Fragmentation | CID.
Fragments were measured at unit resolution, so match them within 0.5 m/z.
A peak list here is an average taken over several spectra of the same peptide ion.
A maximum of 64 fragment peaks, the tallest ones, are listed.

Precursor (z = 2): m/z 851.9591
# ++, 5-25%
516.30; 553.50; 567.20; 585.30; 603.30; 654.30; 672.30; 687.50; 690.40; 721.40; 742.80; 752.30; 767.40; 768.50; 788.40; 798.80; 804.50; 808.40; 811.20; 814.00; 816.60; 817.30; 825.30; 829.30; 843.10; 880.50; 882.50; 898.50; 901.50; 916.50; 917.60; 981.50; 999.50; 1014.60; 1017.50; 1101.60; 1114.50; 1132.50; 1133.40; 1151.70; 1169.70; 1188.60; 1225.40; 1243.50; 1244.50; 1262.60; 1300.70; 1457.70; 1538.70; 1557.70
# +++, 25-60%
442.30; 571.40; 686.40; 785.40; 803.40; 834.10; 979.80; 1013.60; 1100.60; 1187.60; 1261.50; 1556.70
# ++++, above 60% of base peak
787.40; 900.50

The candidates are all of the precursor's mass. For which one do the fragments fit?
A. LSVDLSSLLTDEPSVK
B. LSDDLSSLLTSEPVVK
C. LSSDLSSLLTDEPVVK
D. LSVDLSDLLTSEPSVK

C, namely LSSDLSSLLTDEPVVK. Ion matches (b and y): 3 for A, 7 for B, 20 for C and 4 for D.

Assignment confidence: firm
Peak assignments: y4 = 442.30, b5 = 516.30, y5 = 571.40, b6-H2O = 585.30, b6 = 603.30, b7-H2O = 672.30, y6 = 686.40, y6 isotope = 687.50, b7 = 690.40, b8-H2O = 785.40, y7 = 787.40, y7 isotope = 788.40, b8 = 803.40, b8 isotope = 804.50, precursor-H2O++ = 843.10, y8-H2O = 882.50, b9-H2O = 898.50, y8 = 900.50, y8 isotope = 901.50, b9 = 916.50, b9 isotope = 917.60, b10-H2O = 999.50, y9 = 1013.60, y9 isotope = 1014.60, b10 = 1017.50, y10 = 1100.60, y10 isotope = 1101.60, b11-H2O = 1114.50, b11 = 1132.50, b11 isotope = 1133.40, y11-H2O = 1169.70, y11 = 1187.60, y11 isotope = 1188.60, b12-H2O = 1243.50, b12-H2O isotope = 1244.50, b12 = 1261.50, b12 isotope = 1262.60, y12 = 1300.70, b14 = 1457.70, b15-H2O = 1538.70, b15 = 1556.70, b15 isotope = 1557.70